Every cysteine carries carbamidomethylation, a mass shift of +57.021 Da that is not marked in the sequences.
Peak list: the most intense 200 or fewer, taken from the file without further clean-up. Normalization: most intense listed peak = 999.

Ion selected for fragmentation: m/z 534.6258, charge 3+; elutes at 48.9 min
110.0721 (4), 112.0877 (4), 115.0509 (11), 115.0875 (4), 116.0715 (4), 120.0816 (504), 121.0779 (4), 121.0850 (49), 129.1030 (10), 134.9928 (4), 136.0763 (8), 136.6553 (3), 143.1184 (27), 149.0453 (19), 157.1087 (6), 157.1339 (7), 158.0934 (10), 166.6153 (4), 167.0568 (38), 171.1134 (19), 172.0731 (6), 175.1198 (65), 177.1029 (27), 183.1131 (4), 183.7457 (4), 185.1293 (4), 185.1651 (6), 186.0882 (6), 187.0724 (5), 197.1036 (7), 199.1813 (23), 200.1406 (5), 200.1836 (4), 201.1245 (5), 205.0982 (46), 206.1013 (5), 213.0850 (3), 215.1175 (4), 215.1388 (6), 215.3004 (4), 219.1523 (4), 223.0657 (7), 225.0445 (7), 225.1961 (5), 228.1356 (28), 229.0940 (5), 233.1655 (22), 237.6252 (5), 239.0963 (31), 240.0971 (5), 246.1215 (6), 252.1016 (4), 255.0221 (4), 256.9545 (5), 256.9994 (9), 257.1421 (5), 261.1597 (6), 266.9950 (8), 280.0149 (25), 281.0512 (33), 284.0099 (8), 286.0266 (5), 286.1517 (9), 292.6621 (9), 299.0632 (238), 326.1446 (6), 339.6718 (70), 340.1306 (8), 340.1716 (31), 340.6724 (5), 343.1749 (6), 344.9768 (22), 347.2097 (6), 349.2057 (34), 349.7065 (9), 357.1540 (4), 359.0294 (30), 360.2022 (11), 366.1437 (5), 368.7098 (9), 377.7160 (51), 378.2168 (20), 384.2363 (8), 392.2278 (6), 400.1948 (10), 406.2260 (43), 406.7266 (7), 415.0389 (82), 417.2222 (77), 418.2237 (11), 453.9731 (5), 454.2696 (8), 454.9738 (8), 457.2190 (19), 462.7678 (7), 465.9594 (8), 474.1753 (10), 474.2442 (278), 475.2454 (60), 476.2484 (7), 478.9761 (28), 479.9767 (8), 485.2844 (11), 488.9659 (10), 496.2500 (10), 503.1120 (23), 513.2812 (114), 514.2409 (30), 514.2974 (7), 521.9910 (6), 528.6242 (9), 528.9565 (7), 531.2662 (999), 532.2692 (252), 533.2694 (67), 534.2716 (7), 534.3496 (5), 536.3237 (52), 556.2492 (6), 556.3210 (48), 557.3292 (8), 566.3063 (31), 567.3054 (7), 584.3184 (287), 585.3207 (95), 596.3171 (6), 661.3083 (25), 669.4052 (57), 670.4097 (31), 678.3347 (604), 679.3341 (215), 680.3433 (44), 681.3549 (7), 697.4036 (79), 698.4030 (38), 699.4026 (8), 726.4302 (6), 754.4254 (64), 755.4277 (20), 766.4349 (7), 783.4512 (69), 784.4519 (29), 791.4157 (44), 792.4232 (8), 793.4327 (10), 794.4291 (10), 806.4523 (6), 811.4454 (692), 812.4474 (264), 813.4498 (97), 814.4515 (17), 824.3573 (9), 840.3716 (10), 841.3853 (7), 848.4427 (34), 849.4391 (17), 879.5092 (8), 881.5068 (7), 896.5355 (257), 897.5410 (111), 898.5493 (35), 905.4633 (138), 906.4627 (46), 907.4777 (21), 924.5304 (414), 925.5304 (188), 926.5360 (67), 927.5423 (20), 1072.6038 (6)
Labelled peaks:
ion	m/z
imm. R-NH3	112.09
internal GG	115.05
imm. F	120.08
imm. F isotope	121.09
internal GL-CO	143.12
y1-H2O	157.11
internal AL-CO	157.13
y1-NH3	158.09
internal GL	171.11
internal GGG	172.07
y1	175.12
internal FG-CO	177.10
internal AL	185.13
internal GQ	186.09
internal GE	187.07
b2-NH3	197.10
internal FG	205.10
internal FG isotope	206.10
internal GLG	228.14
internal GGGG	229.09
internal LF-CO	233.17
y5^2	237.63
b5^2	257.14
internal LF	261.16
y2-NH3	286.15
b6^2	292.66
y7^2	339.67
y7^2 isotope	340.17
y7^2 2nd isotope	340.67
y3-NH3	343.17
b7^2	349.21
b7^2 isotope	349.71
y3	360.20
b8-H2O^2	368.71
b8^2	377.72
b8^2 isotope	378.22
b4	384.24
y4-NH3	400.19
b9^2	406.23
b9^2 isotope	406.73
y4	417.22
y4 isotope	418.22
y5-NH3	457.22
b10^2	462.77
y5	474.24
y5 isotope	475.25
y5 2nd isotope	476.25
a5	485.28
b5-NH3	496.25
b5	513.28
y6-NH3	514.24
prec-H2O^3	528.62
prec-H2O^3 isotope	528.96
y6	531.27
y6 isotope	532.27
y6 2nd isotope	533.27
y6 3rd isotope	534.27
a6	556.32
a6 isotope	557.33
b6-H2O	566.31
b6-H2O isotope	567.31
b6	584.32
b6 isotope	585.32
y7-NH3	661.31
a7	669.41
a7 isotope	670.41
y7	678.33
y7 isotope	679.33
y7 2nd isotope	680.34
b7	697.40
b7 isotope	698.40
b7 2nd isotope	699.40
a8	726.43
b8	754.43
b8 isotope	755.43
a9	783.45
a9 isotope	784.45
y8	791.42
y8 isotope	792.42
b9-H2O	793.43
b9-H2O isotope	794.43
b9	811.45
b9 isotope	812.45
b9 2nd isotope	813.45
b9 3rd isotope	814.45
y9	848.44
y9 isotope	849.44
a10	896.54
a10 isotope	897.54
a10 2nd isotope	898.55
y10	905.46
y10 isotope	906.46
b10	924.53
b10 isotope	925.53
b10 2nd isotope	926.54
b10 3rd isotope	927.54
Interpretation: RGLGEALGGLFGGGGQR, 99%
Modified residues: none | Precursor mass error: +7.6 ppm | Backbone bonds with an ion: 12 of 16 | From protein: Calpain small subunit 2 (CAPNS2, Q96L46) | Residues: 13-29 | Species: Homo sapiens | Precursor neutral mass: 1600.856 Da

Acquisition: Origin (species): Homo sapiens. MS/MS fragmentation: HCD.